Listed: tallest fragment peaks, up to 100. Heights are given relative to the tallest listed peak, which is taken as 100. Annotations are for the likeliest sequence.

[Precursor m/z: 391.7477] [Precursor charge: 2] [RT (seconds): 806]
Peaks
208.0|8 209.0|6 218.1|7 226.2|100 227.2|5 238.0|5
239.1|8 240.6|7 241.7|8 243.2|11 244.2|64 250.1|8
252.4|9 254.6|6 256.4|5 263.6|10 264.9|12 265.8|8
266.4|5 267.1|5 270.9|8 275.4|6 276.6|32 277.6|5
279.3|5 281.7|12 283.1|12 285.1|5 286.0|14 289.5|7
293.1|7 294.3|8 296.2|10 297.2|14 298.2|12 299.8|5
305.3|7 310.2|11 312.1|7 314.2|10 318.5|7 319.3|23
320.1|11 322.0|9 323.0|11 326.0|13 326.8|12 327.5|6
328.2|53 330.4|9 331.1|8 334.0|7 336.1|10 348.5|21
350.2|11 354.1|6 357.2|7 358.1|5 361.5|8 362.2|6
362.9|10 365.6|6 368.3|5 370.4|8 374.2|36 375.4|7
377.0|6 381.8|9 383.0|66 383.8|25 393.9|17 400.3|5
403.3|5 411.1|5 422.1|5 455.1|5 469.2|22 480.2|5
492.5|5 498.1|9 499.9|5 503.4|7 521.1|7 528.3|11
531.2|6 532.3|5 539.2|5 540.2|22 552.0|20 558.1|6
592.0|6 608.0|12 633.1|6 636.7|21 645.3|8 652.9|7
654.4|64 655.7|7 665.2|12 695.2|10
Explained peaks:
y2-H2O or b2-NH3: 226.2
b2: 243.2
y2: 244.2
b3-H2O: 296.2
b3-NH3: 297.2
b3: 314.2
p-H2O^2+: 383.0
b4: 411.1
y4: 469.2
y5: 540.2
y6: 654.4
Sequence: KNAPKPK
Reliability: 95%
Could also be: none found
Chemical formula: C35H63N11O9 | Theoretical neutral mass: 781.4810 Da | Share of listed intensity explained: 31% | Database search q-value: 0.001 | Protein match: SPbeta prophage-derived stress response protein SCP1 (yorD, P68575) | Protein positions: 74-80 | Species: Bacillus subtilis | Measured neutral mass: 781.481 Da | Order taken from the database: P6-K7

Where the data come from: This sample is of Bacillus subtilis subsp. subtilis NCIB 3610 = ATCC 6051 = DSM 10 origin. Recorded for this sample: strain: NCIB 3610; material: pellicle biofilm cells; time: 28 h. The enzyme used for digestion was trypsin. Fragmentation was carried out by HCD. Fragment tolerance: 0.5 m/z.